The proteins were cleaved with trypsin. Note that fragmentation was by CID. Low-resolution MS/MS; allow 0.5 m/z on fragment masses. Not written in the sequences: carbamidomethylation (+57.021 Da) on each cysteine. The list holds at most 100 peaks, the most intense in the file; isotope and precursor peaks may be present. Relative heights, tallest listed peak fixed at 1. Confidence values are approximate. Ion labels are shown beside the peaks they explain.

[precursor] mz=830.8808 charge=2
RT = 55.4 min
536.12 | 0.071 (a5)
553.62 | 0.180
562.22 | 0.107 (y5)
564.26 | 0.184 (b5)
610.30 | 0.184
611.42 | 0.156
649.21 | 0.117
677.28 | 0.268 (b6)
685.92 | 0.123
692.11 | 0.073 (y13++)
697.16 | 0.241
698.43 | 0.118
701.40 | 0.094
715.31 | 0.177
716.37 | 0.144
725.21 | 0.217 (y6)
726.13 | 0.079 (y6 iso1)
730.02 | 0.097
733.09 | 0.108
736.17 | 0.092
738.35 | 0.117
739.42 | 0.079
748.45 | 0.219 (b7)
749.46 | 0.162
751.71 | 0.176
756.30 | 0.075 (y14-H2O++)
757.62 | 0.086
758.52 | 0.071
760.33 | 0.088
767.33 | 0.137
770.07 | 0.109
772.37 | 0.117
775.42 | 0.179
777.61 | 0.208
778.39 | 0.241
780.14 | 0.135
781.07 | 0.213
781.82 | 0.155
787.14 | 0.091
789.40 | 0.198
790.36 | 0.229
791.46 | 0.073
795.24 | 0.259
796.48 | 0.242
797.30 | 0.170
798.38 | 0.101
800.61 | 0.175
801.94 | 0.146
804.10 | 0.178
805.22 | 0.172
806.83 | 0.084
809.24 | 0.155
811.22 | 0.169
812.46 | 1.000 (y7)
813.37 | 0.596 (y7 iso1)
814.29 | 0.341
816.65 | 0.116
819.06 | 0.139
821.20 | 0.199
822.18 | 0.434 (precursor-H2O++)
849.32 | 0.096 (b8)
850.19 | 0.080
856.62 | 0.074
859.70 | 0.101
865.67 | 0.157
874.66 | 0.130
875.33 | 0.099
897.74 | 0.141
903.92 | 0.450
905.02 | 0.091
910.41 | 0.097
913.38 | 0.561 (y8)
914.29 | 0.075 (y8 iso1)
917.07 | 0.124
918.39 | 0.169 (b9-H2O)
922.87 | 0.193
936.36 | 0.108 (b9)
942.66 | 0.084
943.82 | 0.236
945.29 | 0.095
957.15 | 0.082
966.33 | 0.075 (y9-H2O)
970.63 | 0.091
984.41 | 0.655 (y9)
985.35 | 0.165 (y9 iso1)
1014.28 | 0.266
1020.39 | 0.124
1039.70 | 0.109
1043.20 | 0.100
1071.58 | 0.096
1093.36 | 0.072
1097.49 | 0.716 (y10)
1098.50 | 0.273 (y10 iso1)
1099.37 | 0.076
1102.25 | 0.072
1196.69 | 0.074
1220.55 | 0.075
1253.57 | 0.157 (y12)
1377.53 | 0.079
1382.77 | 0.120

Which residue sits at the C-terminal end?
Lysine, written K.

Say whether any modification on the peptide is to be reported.
No modification to report.

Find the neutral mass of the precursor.
1659.747 Da, calculated as (m/z − 1.00728) × 2.

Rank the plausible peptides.
MFEGVIATSYNEGDK (confidence 0.99)

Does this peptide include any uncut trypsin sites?
Zero.

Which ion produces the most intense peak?
The signal at m/z 812.46 is annotated y7: the last 7 residues (SYNEGDK), charge 1+.

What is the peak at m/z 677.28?
For m/z 677.28, the assignment is b6: the first 6 residues (MFEGVI), charge 1+.